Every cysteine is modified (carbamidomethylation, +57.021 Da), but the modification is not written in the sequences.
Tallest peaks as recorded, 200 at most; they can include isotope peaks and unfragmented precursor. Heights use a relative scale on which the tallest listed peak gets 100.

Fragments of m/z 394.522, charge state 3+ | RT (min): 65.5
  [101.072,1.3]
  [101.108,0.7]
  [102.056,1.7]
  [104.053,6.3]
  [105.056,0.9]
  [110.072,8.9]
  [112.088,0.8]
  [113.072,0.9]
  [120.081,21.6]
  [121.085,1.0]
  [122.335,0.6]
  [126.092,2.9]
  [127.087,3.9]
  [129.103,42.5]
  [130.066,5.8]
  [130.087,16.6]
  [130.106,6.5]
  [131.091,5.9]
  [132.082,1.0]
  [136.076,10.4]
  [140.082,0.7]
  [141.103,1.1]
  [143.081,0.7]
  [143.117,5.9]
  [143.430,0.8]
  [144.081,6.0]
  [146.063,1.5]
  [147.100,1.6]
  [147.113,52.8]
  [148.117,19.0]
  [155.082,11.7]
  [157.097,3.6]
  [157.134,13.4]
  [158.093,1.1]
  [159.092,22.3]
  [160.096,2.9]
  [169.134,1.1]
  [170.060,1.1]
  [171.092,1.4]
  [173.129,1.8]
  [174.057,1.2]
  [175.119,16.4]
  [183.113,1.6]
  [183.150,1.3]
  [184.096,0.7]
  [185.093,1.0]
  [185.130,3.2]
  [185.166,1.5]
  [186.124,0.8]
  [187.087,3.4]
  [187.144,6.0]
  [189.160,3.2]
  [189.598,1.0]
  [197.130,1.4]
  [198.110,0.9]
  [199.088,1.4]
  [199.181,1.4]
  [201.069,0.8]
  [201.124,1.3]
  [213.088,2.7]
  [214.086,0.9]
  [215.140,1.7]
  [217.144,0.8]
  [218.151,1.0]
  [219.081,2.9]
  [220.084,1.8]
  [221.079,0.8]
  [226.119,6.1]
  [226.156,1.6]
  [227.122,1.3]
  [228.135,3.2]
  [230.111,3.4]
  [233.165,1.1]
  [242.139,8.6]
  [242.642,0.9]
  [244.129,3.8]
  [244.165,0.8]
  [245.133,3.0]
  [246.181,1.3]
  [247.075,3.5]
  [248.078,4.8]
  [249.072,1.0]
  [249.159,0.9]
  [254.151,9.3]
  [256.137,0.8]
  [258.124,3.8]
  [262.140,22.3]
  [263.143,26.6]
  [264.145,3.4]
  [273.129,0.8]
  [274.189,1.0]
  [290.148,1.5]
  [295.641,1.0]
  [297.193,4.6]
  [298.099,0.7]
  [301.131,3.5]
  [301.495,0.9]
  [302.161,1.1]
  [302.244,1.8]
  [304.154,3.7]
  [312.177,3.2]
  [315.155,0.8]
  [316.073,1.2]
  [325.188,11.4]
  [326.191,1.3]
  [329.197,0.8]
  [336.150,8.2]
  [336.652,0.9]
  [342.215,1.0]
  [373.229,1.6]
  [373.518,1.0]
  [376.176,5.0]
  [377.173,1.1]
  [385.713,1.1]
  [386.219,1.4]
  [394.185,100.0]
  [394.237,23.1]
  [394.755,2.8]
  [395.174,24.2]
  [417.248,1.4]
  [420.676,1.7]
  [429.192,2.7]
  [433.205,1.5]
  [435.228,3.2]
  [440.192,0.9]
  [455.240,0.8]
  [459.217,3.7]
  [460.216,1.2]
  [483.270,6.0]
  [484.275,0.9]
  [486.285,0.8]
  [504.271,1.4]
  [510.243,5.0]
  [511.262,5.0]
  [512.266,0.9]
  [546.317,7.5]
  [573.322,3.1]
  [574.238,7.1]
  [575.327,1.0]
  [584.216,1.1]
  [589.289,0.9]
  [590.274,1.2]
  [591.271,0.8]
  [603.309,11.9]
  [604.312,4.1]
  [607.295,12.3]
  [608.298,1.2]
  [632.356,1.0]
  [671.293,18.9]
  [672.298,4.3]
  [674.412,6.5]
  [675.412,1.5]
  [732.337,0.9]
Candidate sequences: {"PGVAWPDM(+15.99)HR": "firm, 99%"}
Cleavages seen: 8 of 9
Order not fixed by the main ion series: P1-G2
Interpreted peaks:
mz,ion
104.053,immonium M
105.056,immonium M+i
110.072,immonium H
112.088,immonium R-NH3
127.087,a(2)
155.082,b(2)
158.093,y(1)-NH3
159.092,immonium W
160.096,immonium W+i
175.119,y(1)
198.110,y(3)-CH4SO^2
226.156,a(3)
228.135,internal GVA
230.111,y(3)^2
254.151,b(3)
297.193,a(4)
304.154,y(5)-CH4SO^2
312.177,y(2)
325.188,b(4)
326.191,b(4)+i
336.150,y(5)^2
336.652,y(5)^2+i
420.676,y(6)-NH3^2
429.192,y(6)^2
459.217,y(3)
460.216,y(3)+i
483.270,a(5)
484.275,a(5)+i
510.243,y(4)-CH4SO
511.262,b(5)
512.266,b(5)+i
574.238,y(4)
607.295,y(5)-CH4SO
608.298,y(5)-CH4SO+i
671.293,y(5)
672.298,y(5)+i

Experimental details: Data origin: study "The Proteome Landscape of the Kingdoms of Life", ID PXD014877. Recorded for this sample: organism: Gallus gallus; fraction: high-pH fraction 7. Digestion: trypsin. Measured on Q Exactive (HCD).